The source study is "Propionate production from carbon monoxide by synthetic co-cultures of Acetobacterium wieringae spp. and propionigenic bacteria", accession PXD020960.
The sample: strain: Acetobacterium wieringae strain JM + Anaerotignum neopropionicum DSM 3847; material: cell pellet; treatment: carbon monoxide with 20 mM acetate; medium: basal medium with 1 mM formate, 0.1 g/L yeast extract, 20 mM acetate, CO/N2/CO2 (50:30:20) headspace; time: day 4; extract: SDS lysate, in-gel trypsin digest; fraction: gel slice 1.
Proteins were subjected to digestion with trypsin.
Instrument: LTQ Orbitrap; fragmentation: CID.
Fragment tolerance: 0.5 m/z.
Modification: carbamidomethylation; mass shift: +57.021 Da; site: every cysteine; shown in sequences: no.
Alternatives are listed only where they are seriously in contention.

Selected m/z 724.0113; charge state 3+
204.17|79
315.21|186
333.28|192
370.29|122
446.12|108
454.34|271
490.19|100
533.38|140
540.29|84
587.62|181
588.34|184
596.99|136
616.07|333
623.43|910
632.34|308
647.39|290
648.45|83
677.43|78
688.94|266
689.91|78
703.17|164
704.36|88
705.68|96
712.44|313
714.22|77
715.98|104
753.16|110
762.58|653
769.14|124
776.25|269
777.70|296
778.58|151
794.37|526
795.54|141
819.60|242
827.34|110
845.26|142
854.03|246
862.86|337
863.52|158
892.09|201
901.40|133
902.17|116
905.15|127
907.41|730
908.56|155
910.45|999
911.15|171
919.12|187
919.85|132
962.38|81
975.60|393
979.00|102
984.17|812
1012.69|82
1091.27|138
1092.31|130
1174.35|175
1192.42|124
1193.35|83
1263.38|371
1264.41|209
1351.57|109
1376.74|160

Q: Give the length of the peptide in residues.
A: The peptide has 21 residues.

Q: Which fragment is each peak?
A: y2 +GK (204.17); y3 +E (333.28); y4 +I (446.12); y5 +S (533.38); y6 +N (647.39); y7 +M[+15.9949] (794.37); y8 +L (907.41); y8^2 (454.34); y10^2 +TA (540.29); y14^2 (777.70); y15^2 +V (827.34); y16^2 +F (901.40); b5 (370.29); b7 +FV (616.07); b8 +C (776.25); b10 +GE (962.38); b11 +E (1091.27); b12 +T (1192.42); b12^2 (596.99); b13 +A (1263.38); b13^2 (632.34); b14 +L (1376.74); b15^2 +M[+15.9949] (762.58); b16^2 +N (819.60); b17^2 +S (862.86); b18^2 +I (919.85); b19^2 +E (984.17); b20^2 +G (1012.69); y16-H2O^2 (892.09); b13-H2O^2 (623.43); b17-H2O^2 (854.03); b18-H2O^2 (910.45); b14^2 or y13-H2O^2 (688.94); y6 13C (648.45); y7 13C (795.54); y8 13C (908.56); b12 13C (1193.35); b13 13C (1264.41)

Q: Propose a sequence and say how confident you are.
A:
1) LGAGAFVCGEETALM[+15.9949]NSIEGK 0.99

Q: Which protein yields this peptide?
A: NADH-quinone oxidoreductase subunit NuoF (hndC_1, A0A1F2PMM4, Acetobacterium wieringae), residues 279 to 299; the same sequence is also encoded elsewhere (other genes: 1).

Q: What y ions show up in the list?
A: y2, y3, y4, y5, y6, y7, y8, y10, y14, y15 and y16.

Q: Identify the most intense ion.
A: m/z 910.45: b18-H2O^2, the first 18 residues (LGAGAFVCGEETALMNSI), charge 2+ after loss of water.

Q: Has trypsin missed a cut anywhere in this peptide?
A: It has none.